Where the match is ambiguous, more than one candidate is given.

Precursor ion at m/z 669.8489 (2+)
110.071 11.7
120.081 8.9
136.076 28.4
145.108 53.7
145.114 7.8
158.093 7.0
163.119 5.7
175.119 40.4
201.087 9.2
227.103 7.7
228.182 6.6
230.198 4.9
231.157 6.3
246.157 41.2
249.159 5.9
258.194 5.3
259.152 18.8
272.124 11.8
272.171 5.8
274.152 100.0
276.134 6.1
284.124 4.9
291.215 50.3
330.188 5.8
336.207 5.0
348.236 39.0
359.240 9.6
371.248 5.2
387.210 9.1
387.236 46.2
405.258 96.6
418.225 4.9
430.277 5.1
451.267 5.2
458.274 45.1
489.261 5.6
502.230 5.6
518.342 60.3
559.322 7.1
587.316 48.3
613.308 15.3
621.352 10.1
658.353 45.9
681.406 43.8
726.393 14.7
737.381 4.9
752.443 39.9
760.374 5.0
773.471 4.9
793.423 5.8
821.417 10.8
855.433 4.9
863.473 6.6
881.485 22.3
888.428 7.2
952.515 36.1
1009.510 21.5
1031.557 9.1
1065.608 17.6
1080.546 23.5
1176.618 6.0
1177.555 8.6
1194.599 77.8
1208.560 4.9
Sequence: [iTRAQ4plex]-NAGPEFQYIR
Match confidence: 0.99
Calculated mass: 1337.6850 Da
Source protein: Collagen alpha-3(VI) chain (Col6a3, E9PWQ3)
Taxon: Mus musculus
Observed mass: 1337.683 Da
Order not shown by the fragments: Y8-I9
Identified fragments: [(120.08, "imm(F)"), (136.08, "imm(Y)"), (145.11, "whole tag"), (158.09, "y1-17"), (175.12, "y1"), (231.16, "a1"), (259.15, "b1"), (330.19, "b2"), (387.21, "b3"), (451.27, "y3"), (613.31, "b5"), (726.39, "y5"), (760.37, "b6"), (855.43, "y6"), (888.43, "b7"), (1009.51, "y8"), (1080.55, "y9")]

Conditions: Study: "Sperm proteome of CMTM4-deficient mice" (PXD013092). The sample is from Mus musculus. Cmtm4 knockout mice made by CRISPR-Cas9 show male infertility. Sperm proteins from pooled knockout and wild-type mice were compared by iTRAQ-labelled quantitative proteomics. Pooled sperm proteins reduced with DTT, alkylated with iodoacetamide, trypsin digested overnight, iTRAQ labelled; analysed on a Q Exactive. Sample conditions: material: sperm; itraq mix: Cmtm4 knockout and wild type. The digestion used trypsin. Measurements were performed with Q Exactive as the instrument.